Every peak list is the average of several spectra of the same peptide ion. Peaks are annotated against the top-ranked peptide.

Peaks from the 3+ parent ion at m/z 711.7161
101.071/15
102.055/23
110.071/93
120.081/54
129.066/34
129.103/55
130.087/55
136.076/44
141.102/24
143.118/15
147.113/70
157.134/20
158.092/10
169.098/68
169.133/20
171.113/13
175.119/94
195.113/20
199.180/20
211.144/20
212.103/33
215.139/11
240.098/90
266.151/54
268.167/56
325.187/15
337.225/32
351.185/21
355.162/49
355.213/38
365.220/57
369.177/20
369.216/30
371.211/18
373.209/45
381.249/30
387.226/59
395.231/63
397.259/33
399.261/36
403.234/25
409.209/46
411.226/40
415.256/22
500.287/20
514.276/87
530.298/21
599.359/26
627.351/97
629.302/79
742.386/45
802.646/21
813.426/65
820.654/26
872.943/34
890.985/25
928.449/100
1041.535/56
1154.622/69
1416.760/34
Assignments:
  175.119 y1
  514.276 y4
  629.302 y5
  742.386 y6
  813.426 y7
  928.449 y8
  1041.535 y9
  1154.622 y10
  627.351 y11^2
  1416.760 y12
  890.985 y16^2
  240.098 b2
  158.092 y1-NH3
  212.103 a2
  325.187 a3
  141.102 int. PA-CO
  143.118 int. AV-CO
  169.098 int. PA
  171.113 int. AV
  195.113 int. PP
  211.144 int. LP
  266.151 int. PPA
  268.167 int. PAV
  365.220 int. PPAV
  530.298 int. PAVYV
  101.071 imm. Q
  110.071 imm. H
  136.076 imm. Y
Matches:
1. Q(pyro)QLPPAVYVLIDAIDTTHR [0.99]
Elemental formula: C97H153N25O29
Explained intensity: 56%
Backbone bonds with an ion: 12 of 18
Protein's organism: Escherichia coli
Order taken from the database: Q1-Q2, P4-V7, T16-H18

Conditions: Sampled organism(s): Escherichia coli. Fragmentation type: HCD.